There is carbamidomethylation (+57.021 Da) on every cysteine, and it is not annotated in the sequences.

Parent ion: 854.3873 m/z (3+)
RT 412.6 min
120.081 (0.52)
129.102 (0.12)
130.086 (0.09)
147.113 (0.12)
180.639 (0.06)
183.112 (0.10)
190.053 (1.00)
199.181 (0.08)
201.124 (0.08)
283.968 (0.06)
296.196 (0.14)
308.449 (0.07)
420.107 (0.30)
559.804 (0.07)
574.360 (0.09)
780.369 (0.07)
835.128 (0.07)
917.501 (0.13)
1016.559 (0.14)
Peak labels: 120.081 imm(F), 129.102 y1-H2O, 130.086 y1-NH3, 147.113 y1, 190.053 b1, 420.107 b3, 574.360 y5, 917.501 y8, 1016.559 y9
Assignment: [Acetyl]-M[Oxidation]DDFQSAEETSFVVDEVSNIIK, high, 90%
PTMs: acetylation on the N-terminus and oxidation on M1
Elemental formula: C110H169N25O43S
Error: -4.9 ppm
Cleavages seen: 6 of 21
Protein match: Dynein light chain Tctex-type 1 (TRIADDRAFT_36024, B3RYC2)
Protein positions: 1-22
Measured neutral mass: 2560.140 Da

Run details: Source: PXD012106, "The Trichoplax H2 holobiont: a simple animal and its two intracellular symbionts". The sample derives from Trichoplax sp. H2. Recorded for this sample: material: whole animals. Protein cleavage by trypsin. Acquired on Q Exactive with HCD.